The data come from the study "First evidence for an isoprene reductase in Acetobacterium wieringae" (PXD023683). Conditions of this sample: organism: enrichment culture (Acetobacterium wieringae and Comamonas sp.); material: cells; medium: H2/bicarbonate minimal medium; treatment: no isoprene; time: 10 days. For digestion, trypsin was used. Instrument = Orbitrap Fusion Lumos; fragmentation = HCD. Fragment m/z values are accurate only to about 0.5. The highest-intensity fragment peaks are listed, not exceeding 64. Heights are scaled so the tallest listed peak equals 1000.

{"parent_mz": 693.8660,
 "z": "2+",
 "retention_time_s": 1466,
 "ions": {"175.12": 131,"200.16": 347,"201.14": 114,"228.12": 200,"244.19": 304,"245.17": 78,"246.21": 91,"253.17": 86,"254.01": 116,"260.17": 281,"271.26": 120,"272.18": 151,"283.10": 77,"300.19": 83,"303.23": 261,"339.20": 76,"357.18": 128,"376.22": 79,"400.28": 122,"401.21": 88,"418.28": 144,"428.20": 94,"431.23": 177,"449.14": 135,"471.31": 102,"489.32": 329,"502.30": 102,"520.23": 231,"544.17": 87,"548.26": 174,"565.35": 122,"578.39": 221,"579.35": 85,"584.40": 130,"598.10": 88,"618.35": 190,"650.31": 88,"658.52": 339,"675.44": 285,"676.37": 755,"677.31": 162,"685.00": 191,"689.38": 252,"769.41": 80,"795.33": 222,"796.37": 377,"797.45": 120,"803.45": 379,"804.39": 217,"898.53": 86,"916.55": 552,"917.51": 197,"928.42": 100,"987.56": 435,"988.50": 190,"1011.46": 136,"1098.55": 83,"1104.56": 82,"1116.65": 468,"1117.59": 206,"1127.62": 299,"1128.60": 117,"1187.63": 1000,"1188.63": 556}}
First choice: AKAEALNAEGGDIK - 99%
Modifications: none
Monoisotopic mass: 1385.7151 Da
Intensity explained: 56%
Bonds covered: 10 of 13
Peak identities:
y2 260.17
y5 489.32
y6 618.35
y7 689.38
y8 803.45
y9 916.55
y10 987.56
y11 1116.65
y12 1187.63
y13^2+ 658.52
b2 200.16
b3 271.26
b4 400.28
b5 471.31
b6 584.40
b8 769.41
b9 898.53
b12 1127.62
y11-H2O 1098.55
b3-H2O 253.17
b8-H2O^2+ 376.22
precursor-H2O^2+ 685.00
y8 M+1 804.39
y9 M+1 917.51
y10 M+1 988.50
y11 M+1 1117.59
b12 M+1 1128.60
y12 M+1 1188.63